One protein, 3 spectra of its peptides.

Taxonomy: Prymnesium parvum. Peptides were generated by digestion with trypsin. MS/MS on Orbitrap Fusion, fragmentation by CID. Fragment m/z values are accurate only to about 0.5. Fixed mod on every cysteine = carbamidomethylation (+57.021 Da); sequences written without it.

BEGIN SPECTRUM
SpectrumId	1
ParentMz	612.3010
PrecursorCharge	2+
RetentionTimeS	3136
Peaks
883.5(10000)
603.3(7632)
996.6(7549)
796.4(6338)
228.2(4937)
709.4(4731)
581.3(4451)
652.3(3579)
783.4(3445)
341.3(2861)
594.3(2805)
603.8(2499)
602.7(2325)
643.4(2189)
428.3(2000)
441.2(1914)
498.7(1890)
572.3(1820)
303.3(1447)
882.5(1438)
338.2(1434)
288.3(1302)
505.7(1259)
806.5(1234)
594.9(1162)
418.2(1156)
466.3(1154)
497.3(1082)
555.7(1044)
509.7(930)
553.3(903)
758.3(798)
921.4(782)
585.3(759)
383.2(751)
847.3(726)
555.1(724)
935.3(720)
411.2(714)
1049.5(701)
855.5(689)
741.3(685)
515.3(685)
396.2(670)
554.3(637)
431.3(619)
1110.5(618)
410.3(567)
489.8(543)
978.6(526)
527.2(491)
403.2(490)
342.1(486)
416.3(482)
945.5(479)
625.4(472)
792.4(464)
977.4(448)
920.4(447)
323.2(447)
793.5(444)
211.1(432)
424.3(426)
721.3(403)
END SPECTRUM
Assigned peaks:
* 338.2 = y2
* 466.3 = y3
* 581.3 = y4
* 652.3 = y5
* 709.4 = y6
* 796.4 = y7
* 883.5 = y8
* 996.6 = y9
* 498.7 = y9^2+
* 1110.5 = y10
* 555.7 = y10^2+
* 228.2 = b2
* 341.3 = b3
* 428.3 = b4
* 515.3 = b5
* 572.3 = b6
* 643.4 = b7
* 758.3 = b8
* 1049.5 = b10
* 978.6 = y9-18
* 211.1 = b2-17
* 323.2 = b3-18
* 410.3 = b4-18
* 411.2 = b4-17
* 497.3 = b5-18
* 625.4 = b7-18
* 741.3 = b8-17
* 603.3 = p-18^2+
Candidate: INLSSGADQYR, confident, 99%

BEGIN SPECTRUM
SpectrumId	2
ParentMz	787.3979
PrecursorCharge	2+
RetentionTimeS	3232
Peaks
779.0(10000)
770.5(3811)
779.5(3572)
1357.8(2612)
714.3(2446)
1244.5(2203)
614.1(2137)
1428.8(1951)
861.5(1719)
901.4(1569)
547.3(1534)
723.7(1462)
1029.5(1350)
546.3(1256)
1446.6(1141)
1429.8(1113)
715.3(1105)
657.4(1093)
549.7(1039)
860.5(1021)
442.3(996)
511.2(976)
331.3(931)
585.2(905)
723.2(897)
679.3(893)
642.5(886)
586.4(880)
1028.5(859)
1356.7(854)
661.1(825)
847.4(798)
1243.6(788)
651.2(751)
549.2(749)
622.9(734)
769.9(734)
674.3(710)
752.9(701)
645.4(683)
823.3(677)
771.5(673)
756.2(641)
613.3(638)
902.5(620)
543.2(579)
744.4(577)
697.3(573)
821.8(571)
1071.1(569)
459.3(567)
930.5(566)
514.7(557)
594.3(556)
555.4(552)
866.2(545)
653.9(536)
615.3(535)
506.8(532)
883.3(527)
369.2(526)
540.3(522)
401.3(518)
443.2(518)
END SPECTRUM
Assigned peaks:
* 331.3 = y3
* 459.3 = y4
* 546.3 = y5
* 674.3 = y6
* 860.5 = y7
* 585.2 = b5
* 714.3 = b6
* 1028.5 = b8
* 514.7 = b8^2+
* 1243.6 = b10
* 1356.7 = b11
* 442.3 = y4-17
* 657.4 = y6-17
* 697.3 = b6-17
* 883.3 = b7-17
* 715.3 = b6 13C
Candidate: EAVREEWQSQLAK, confident, 99%

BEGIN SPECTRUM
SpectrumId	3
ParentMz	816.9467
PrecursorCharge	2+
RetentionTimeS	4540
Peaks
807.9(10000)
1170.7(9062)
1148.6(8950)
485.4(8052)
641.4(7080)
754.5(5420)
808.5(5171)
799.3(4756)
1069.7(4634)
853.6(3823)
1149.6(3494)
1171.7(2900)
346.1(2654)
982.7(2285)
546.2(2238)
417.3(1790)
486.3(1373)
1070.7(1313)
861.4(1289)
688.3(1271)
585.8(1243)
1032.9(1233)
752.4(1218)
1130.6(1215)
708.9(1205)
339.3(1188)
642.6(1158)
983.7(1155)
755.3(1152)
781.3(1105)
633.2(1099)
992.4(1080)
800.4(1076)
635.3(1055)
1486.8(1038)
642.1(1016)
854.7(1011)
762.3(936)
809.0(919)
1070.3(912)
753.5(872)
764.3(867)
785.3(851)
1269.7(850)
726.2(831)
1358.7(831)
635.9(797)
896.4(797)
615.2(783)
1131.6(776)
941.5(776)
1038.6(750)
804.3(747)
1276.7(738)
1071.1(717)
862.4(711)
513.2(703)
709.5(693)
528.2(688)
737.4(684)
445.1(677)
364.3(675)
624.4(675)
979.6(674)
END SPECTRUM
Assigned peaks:
* 485.4 = y4
* 641.4 = y5
* 754.5 = y6
* 853.6 = y7
* 982.7 = y8
* 1069.7 = y9
* 1170.7 = y10
* 585.8 = y10^2+
* 1269.7 = y11
* 708.9 = y12^2+
* 364.3 = b3
* 992.4 = b9
* 1148.6 = b10
* 1358.7 = b12
* 1486.8 = b13
* 624.4 = y5-17
* 737.4 = y6-17
* 346.1 = b3-18
* 445.1 = b4-18
* 546.2 = b5-18
* 633.2 = b6-18
* 762.3 = b7-18
* 861.4 = b8-18
* 1130.6 = b10-18
* 752.4 = a7 or y13^2+
* 807.9 = p-18^2+
* 486.3 = y4 13C
* 854.7 = y7 13C
* 862.4 = b8-18 13C
* 983.7 = y8 13C
* 1149.6 = b10 13C
* 1171.7 = y10 13C
Candidate: ESFVTSEVIRPLQK, confident, 99%

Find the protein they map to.
BRK domain-containing protein (AB1Y20_013409, A0AB34IFQ7).